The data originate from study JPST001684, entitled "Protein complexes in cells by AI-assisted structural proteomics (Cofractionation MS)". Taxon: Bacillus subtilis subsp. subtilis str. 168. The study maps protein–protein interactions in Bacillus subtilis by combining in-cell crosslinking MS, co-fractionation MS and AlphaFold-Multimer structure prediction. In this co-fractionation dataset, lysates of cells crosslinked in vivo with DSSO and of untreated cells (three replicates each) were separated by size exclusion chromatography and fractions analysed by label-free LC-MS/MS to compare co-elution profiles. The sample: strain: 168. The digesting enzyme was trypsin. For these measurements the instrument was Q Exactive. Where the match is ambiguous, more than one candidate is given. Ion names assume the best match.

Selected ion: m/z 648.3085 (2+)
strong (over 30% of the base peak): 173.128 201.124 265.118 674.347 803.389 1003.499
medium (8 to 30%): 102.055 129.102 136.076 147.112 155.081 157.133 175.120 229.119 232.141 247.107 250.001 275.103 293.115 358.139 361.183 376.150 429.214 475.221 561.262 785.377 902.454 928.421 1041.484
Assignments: [(175.12, "y1"), (232.14, "y2"), (361.18, "y3"), (561.26, "y5"), (674.35, "y6"), (803.39, "y7"), (902.45, "y8"), (1003.50, "y9"), (293.12, "b2"), (785.38, "y7-H2O"), (275.10, "b2-H2O"), (376.15, "b3-H2O"), (475.22, "b4-H2O"), (102.06, "a1"), (265.12, "a2"), (173.13, "int. TV-CO"), (201.12, "int. TV"), (229.12, "int. VE"), (136.08, "immonium Y")]
Candidate: EYTVELAEEGR - 99%
Calculated monoisotopic mass: 1294.6041 Da
Share of listed intensity explained: 77%
Bond coverage: 8 of 10
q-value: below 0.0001
From protein: Mannitol-1-phosphate 5-dehydrogenase (mtlD, P42957)
Position in protein: 45-55
Species: Bacillus subtilis
Residues the ladder does not order: E1-Y2, A7-E8